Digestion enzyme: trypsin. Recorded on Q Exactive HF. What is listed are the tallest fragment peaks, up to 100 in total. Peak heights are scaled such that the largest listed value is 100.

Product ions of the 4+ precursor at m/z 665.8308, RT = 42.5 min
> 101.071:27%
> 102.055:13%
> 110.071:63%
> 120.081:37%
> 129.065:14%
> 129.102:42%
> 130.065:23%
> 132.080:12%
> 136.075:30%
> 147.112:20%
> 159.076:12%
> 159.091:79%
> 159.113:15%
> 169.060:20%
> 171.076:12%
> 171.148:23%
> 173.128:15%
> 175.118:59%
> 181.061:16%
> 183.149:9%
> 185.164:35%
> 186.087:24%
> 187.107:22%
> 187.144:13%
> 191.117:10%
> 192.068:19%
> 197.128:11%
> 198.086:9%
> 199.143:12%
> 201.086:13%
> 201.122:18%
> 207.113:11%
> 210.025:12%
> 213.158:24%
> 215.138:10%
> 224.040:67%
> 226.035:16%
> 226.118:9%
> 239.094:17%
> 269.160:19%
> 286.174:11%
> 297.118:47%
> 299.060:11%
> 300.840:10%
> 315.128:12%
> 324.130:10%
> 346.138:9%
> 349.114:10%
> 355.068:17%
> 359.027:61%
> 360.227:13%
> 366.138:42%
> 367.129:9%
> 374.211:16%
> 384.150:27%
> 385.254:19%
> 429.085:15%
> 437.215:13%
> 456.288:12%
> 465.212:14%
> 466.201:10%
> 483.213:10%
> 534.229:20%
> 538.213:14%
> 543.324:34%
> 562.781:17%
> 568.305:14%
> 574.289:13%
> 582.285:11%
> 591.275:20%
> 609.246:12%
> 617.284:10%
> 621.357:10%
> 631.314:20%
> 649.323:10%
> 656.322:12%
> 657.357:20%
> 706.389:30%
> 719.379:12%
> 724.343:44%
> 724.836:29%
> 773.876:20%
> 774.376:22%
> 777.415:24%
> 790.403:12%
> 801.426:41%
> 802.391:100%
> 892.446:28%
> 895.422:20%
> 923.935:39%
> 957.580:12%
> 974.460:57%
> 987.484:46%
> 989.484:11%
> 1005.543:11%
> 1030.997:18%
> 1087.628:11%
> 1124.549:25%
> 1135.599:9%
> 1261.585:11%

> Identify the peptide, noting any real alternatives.
EGQSVVLTGWGVGEHHWGGLAEQAR
Conf.: firm

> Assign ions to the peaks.
802.391,y15++
159.091,imm. W
110.071,imm. H
175.118,y1+
974.460,y18++
297.118,b3-H2O+
987.484,y9+
724.343,y13++
801.426,y8+
923.935,y17++
384.150,b4-H2O+
101.071,imm. Q
1124.549,y10+
774.376,y14++ isotope
169.060,b2-H2O+
773.876,y14++
631.314,y11++
895.422,y16++
1030.997,y19++
562.781,y10++
374.211,y3+
102.055,a1+
574.289,y5+
315.128,b3+
159.076,a2+
286.174,internal SVV
582.285,b6-H2O+
483.213,b5-H2O+
324.130,internal GEH